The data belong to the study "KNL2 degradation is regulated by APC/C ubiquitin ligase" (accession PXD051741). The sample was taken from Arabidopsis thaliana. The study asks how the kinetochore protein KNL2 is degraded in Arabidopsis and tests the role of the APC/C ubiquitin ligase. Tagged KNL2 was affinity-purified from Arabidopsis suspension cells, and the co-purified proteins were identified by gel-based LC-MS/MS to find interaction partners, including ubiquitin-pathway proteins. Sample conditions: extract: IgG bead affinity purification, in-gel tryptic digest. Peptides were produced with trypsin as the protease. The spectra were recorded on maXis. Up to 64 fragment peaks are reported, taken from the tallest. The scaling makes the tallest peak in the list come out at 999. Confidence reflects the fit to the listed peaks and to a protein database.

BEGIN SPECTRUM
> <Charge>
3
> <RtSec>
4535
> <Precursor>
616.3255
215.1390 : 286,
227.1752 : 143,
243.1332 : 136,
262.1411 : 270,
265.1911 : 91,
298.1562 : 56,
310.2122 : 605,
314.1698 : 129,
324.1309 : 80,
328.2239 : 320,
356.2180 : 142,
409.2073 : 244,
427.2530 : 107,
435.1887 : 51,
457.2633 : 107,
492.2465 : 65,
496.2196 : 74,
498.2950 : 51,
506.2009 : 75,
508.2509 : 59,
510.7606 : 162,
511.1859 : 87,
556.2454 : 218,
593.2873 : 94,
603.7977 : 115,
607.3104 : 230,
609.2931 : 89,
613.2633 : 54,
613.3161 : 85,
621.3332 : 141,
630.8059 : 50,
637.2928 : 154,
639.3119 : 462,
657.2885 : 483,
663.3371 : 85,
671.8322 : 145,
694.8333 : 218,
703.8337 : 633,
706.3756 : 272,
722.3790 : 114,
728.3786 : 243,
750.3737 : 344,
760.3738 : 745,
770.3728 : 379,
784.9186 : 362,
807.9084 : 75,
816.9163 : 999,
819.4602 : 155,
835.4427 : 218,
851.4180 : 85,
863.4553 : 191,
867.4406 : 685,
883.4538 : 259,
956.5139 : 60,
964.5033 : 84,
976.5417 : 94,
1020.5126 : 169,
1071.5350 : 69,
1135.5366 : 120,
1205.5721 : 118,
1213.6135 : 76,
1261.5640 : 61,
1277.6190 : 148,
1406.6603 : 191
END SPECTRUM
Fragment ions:
y2 +DK	262.1411
y3 +F	409.2073
y4 +M[+15.9949]	556.2454
y5 +T	657.2885
y6 +L	770.3728
y7 +I	883.4538
y8 +H	1020.5126
y8 2+	510.7606
y9 +D	1135.5366
y10 2+ +A	603.7977
y11 +A	1277.6190
y11 2+	639.3119
y12 +E	1406.6603
y12 2+	703.8337
y13 2+ +L	760.3738
y14 2+ +L	816.9163
y15 2+ +T	867.4406
b2 +IT	215.1390
b3 +L	328.2239
b9	964.5033
y4-CH4SO	492.2465
y5-CH4SO	593.2873
y6-CH4SO	706.3756
y7-CH4SO	819.4602
y8-CH4SO	956.5139
y11-CH4SO	1213.6135
y11-CH4SO 2+	607.3104
y11-NH3 2+	630.8059
y12-CH4SO 2+	671.8322
y12-H2O 2+	694.8333
y13-CH4SO 2+	728.3786
y14-CH4SO 2+	784.9186
y14-H2O 2+	807.9084
y15-CH4SO 2+	835.4427
b3-H2O	310.2122
internal LL	227.1752
internal LE	243.1332
internal LEA	314.1698
internal ADH	324.1309
internal LLE	356.2180
internal LLEA	427.2530
internal TLLE	457.2633
internal TM[+15.9949]FD	511.1859
Match: ITLLEAADHILTM[+15.9949]FDK (0.99)
Mods: oxidation on M13 | Elemental formula: C83H135N19O26S | Theoretical neutral mass: 1845.9546 Da | Precursor error: +0.0 ppm | Matched intensity: 83% | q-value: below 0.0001